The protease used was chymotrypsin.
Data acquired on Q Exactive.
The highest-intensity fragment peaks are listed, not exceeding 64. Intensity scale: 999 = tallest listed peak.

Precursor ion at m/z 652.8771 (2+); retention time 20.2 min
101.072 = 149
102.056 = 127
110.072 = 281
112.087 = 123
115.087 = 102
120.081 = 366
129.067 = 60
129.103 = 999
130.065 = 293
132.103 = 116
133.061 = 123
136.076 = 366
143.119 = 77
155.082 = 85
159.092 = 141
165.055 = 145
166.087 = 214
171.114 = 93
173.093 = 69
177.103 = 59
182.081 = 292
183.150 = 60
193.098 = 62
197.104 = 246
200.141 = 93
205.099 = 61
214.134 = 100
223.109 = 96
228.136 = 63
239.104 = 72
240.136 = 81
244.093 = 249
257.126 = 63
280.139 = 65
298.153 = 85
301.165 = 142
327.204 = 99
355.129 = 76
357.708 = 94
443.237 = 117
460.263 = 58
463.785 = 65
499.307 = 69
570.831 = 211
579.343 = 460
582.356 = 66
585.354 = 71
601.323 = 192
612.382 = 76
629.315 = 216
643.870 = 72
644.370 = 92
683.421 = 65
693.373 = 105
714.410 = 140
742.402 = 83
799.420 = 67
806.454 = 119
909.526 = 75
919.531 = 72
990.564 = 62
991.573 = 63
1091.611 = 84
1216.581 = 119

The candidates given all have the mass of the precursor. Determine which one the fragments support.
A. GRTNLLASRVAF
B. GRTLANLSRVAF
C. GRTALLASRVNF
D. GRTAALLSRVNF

(C)

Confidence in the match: very strong, 99%
Ion assignments: 112.087 Imm-R-NH3 | 120.081 Imm-F | 166.087 y1 | 197.104 b2-NH3 | 214.134 b2 | 298.153 b3-NH3 | 460.263 y8++ | 463.785 b9++ | 499.307 b5 | 612.382 b6 | 643.870 precursor-H2O++ | 644.370 precursor-NH3++ | 683.421 b7 | 693.373 y6 | 806.454 y7 | 909.526 b9-NH3 | 919.531 y8 | 990.564 y9 | 991.573 y9 isotope | 1091.611 y10